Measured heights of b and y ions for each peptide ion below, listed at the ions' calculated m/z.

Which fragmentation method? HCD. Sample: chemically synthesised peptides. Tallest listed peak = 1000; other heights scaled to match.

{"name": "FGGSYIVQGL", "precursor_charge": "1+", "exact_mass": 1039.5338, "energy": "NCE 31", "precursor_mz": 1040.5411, "mz": [512.214, 625.298, 349.151, 262.119, 317.182, 724.366], "intensity": [1000, 670, 380, 310, 270, 190], "ion": ["b5", "b6", "b4", "b3", "y3", "b7"]}

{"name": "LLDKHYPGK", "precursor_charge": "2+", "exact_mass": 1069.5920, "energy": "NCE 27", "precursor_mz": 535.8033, "mz": [301.187, 844.431, 479.261, 770.420, 422.719, 464.250, 601.309, 227.175, 729.404, 342.202, 204.134, 147.113, 365.206, 957.515, 607.356, 924.494, 470.297, 462.751, 867.472, 434.240, 385.713], "intensity": [1000, 830, 800, 700, 550, 350, 340, 330, 230, 190, 140, 130, 110, 110, 100, 100, 60, 50, 50, 20, 10], "ion": ["y3", "y7", "y8(2+)", "b6", "y7(2+)", "y4", "y5", "b2", "y6", "b3", "y2", "y1", "y6(2+)", "y8", "b5", "b8", "b4", "b8(2+)", "b7", "b7(2+)", "b6(2+)"]}

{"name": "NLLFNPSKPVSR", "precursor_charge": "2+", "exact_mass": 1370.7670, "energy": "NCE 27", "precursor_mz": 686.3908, "mz": [770.452, 341.218, 1031.563, 884.495, 228.134, 572.827, 516.285, 458.272, 1144.647, 442.751, 488.287, 385.730, 602.330, 629.369], "intensity": [1000, 750, 750, 667, 583, 500, 333, 250, 250, 167, 167, 83, 83, 83], "ion": ["y7", "b3", "y9", "y8", "b2", "y10(2+)", "y9(2+)", "y4", "y10", "y8(2+)", "b4", "y7(2+)", "b5", "y11(2+)"]}

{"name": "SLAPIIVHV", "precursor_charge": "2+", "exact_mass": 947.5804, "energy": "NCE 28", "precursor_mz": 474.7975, "mz": [201.123, 339.221, 677.434, 255.145, 748.472, 374.739, 118.086, 580.382, 272.160, 467.298, 354.214], "intensity": [1000, 880, 590, 440, 410, 240, 230, 190, 170, 170, 130], "ion": ["b2", "y6(2+)", "y6", "y2", "y7", "y7(2+)", "y1", "y5", "b3", "y4", "y3"]}

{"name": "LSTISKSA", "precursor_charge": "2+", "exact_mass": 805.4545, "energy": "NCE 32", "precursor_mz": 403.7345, "mz": [392.214, 305.182, 693.378, 201.123, 606.346, 505.298, 302.171, 177.087, 253.153, 303.676], "intensity": [1000, 440, 420, 410, 350, 320, 170, 110, 30, 30], "ion": ["y4", "y3", "y7", "b2", "y6", "y5", "b3", "y2", "y5(2+)", "y6(2+)"]}

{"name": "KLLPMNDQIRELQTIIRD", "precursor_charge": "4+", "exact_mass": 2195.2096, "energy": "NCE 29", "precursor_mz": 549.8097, "mz": [403.230, 617.362, 355.270, 726.406, 516.314, 628.870, 669.864, 807.434, 750.412, 692.899, 134.045, 790.435, 452.323, 583.364, 614.656, 840.959, 572.328, 527.292, 290.146, 242.186, 745.420, 258.661, 652.351, 812.433, 560.975, 309.184, 406.720], "intensity": [1000, 887, 623, 509, 453, 434, 377, 358, 340, 321, 302, 302, 283, 264, 264, 264, 226, 132, 113, 94, 94, 76, 76, 76, 57, 38, 38], "ion": ["y3", "y5", "b3", "b12(2+)", "y4", "y10(2+)", "b11(2+)", "y13(2+)", "y12(2+)", "y11(2+)", "y1", "b13(2+)", "b4", "b5", "y15(3+)", "b14(2+)", "y9(2+)", "b9(2+)", "y2", "b2", "y6", "y4(2+)", "y16(3+)", "b7", "b14(3+)", "y5(2+)", "b7(2+)"]}

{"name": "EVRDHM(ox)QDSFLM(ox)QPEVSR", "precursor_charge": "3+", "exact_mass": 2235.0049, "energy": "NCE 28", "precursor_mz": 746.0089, "mz": [587.315, 862.409, 715.373, 631.267, 687.809, 557.733, 761.327, 514.217, 825.356, 975.493, 637.305, 262.151, 456.703, 1209.593, 175.119, 294.161, 361.219, 392.674, 431.708, 488.250, 500.246, 561.784, 784.341, 1122.561, 1261.527, 1374.611, 938.404, 1027.426, 1114.458, 1324.620], "intensity": [1000, 464, 393, 357, 357, 322, 322, 286, 286, 214, 143, 107, 107, 107, 71, 71, 71, 71, 71, 71, 71, 71, 71, 71, 71, 71, 36, 36, 36, 36], "ion": ["y5", "y7", "y6", "b10(2+)", "b11(2+)", "b9(2+)", "b12(2+)", "b8(2+)", "b13(2+)", "y8", "b5", "y2", "b7(2+)", "y10", "y1", "y5(2+)", "y3", "b6(2+)", "y7(2+)", "y8(2+)", "b4", "y9(2+)", "b6", "y9", "b10", "b11", "b15(2+)", "b8", "b9", "y11"]}

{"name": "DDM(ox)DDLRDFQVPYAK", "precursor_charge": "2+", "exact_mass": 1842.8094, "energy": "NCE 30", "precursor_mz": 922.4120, "mz": [478.266, 218.150, 1366.558, 618.840, 1267.490, 147.113, 381.213, 577.334, 634.248, 807.385, 676.354, 864.898, 992.363, 1139.431, 378.097, 570.219, 683.783, 852.461, 231.061, 608.150, 732.309, 967.488, 733.867, 877.336, 1236.674], "intensity": [1000, 320, 260, 120, 120, 110, 80, 80, 70, 70, 50, 50, 40, 40, 30, 30, 30, 30, 20, 20, 20, 20, 10, 10, 10], "ion": ["y4", "y2", "b11", "y10(2+)", "b10", "y1", "y3", "y5", "b10(2+)", "y13(2+)", "y11(2+)", "y14(2+)", "b8", "b9", "b3", "b9(2+)", "b11(2+)", "y7", "b2", "b5", "b12(2+)", "y8", "y12(2+)", "b7", "y10"]}

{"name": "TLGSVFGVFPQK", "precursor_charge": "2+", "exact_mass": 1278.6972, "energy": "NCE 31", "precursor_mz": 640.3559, "mz": [1065.573, 372.224, 822.451, 215.139, 675.382, 519.293, 921.519, 1008.551, 272.160, 359.193, 147.113, 458.261, 618.361, 275.171, 411.729, 1178.657], "intensity": [1000, 800, 670, 450, 380, 370, 180, 130, 120, 80, 50, 40, 40, 20, 20, 20], "ion": ["y10", "y3", "y7", "b2", "y6", "y4", "y8", "y9", "b3", "b4", "y1", "b5", "y5", "y2", "y7(2+)", "y11"]}

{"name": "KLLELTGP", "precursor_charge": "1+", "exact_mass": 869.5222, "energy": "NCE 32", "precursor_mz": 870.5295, "mz": [597.397, 698.445, 484.313, 755.466, 355.270, 173.092, 274.140, 116.071, 242.186, 387.224, 516.266, 629.350], "intensity": [1000, 930, 760, 720, 500, 290, 290, 260, 120, 110, 60, 60], "ion": ["b5", "b6", "b4", "b7", "b3", "y2", "y3", "y1", "b2", "y4", "y5", "y6"]}

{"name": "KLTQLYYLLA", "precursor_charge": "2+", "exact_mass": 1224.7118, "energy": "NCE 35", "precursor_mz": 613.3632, "mz": [910.503, 1023.587, 747.440, 203.139, 584.377, 374.224, 471.293, 455.755, 242.186, 316.223, 343.234, 292.692, 1136.671], "intensity": [1000, 770, 660, 630, 260, 90, 50, 40, 30, 30, 20, 10, 10], "ion": ["b7", "b8", "b6", "y2", "b5", "b6(2+)", "b4", "b7(2+)", "b2", "y3", "b3", "b5(2+)", "b9"]}

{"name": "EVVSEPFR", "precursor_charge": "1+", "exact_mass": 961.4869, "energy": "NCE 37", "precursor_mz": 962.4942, "mz": [419.240, 175.119, 229.118, 833.452, 328.187, 548.283, 415.219], "intensity": [1000, 570, 506, 177, 139, 89, 63], "ion": ["y3", "y1", "b2", "y7", "b3", "y4", "b4"]}

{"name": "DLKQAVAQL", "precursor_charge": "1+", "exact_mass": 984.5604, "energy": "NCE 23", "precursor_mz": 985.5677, "mz": [854.473, 655.377, 726.414, 870.541, 556.309, 485.272, 629.362], "intensity": [1000, 820, 680, 240, 230, 160, 150], "ion": ["b8", "b6", "b7", "y8", "b5", "b4", "y6"]}

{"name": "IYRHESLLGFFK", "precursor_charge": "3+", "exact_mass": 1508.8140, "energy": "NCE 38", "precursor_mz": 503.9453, "mz": [393.698, 294.181, 147.113, 498.271, 786.389, 611.355, 699.357, 570.315, 698.872, 1069.579, 350.182, 450.240, 899.473, 433.256, 535.293, 285.661, 811.471, 506.782, 724.439, 617.341, 940.514, 277.155, 539.290, 1077.573, 608.827, 1216.647, 1012.557], "intensity": [1000, 770, 610, 600, 380, 350, 350, 340, 290, 290, 280, 280, 280, 270, 210, 150, 120, 80, 80, 70, 70, 50, 40, 40, 30, 30, 20], "ion": ["b6(2+)", "y2", "y1", "y4", "b6", "y5", "b5", "b4", "y11(2+)", "b9", "b5(2+)", "b7(2+)", "b7", "b3", "b9(2+)", "b4(2+)", "y7", "b8(2+)", "y6", "y10(2+)", "y8", "b2", "y9(2+)", "y9", "b10(2+)", "b10", "b8"]}